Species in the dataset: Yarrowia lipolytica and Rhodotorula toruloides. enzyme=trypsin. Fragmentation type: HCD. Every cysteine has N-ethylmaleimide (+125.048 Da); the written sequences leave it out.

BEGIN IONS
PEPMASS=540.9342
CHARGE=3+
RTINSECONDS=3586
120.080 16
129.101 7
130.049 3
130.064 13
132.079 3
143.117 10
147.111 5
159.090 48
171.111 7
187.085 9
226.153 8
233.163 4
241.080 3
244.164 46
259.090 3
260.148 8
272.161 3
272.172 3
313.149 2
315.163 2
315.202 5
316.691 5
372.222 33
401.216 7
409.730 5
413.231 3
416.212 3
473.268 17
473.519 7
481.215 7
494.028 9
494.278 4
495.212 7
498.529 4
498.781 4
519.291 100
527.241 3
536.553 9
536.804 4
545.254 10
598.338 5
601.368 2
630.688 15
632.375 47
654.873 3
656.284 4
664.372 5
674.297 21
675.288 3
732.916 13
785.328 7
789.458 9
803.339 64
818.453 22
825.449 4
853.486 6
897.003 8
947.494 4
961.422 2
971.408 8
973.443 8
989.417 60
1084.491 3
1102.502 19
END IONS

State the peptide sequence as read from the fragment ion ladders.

Precursor m/z 540.9342, charge 3+, neutral mass 1619.781 Da.

The y series goes from the C-terminus, and its starting value is water plus a proton (19.018):
y1 147.111: +128.093 = K
y2 244.164: +97.053 = P
y3 315.202: +71.038 = A
y4 372.222: +57.020 = G
y5 519.291: +147.069 = F
y6 632.375: +113.084 = L/I
y7 818.453: +186.078 = W
y8 947.494: +129.041 = E
Step from the last y ion to MH+: 673.29 = an unassigned stretch

Reading from the N-terminal end, the b series starts at a proton (1.007):
b ion 315.163: +314.156 = a mass that would fit K + W, or Q + W
b ion 416.212: +101.049 = T
b ion 545.254: +129.042 = E
b ion 674.297: +129.043 = E
b ion 803.339: +129.042 = E
b ion 989.417: +186.078 = W
b ion 1102.502: +113.085 = L/I

Putting the steps together: {314.156}TEEEWLFGAPK. This is not a full sequence. L is written for L/I.

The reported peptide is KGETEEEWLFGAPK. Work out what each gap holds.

KGE accounts for the 314.156 gap (calc. 314.159).
Whole peptide: calculated 1619.783 Da, measured 1619.781.

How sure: 99%
Assignments: 120.080 F immonium, 129.101 y1-H2O+, 147.111 y1+, 159.090 W immonium, 226.153 y2-H2O+, 241.080 EE-H2O internal, 244.164 y2+, 259.090 EE internal, 260.148 y5++, 315.163 b3+, 315.202 y3+, 316.691 y6++, 372.222 y4+, 401.216 y7-NH3++, 409.730 y7++, 416.212 b4+, 495.212 b8++, 519.291 y5+, 527.241 b5-H2O+, 545.254 b5+, 632.375 y6+, 656.284 b6-H2O+, 674.297 b6+, 785.328 b7-H2O+, 803.339 b7+, 818.453 y7+, 947.494 y8+, 961.422 a8+, 971.408 b8-H2O+, 989.417 b8+, 1084.491 b9-H2O+, 1102.502 b9+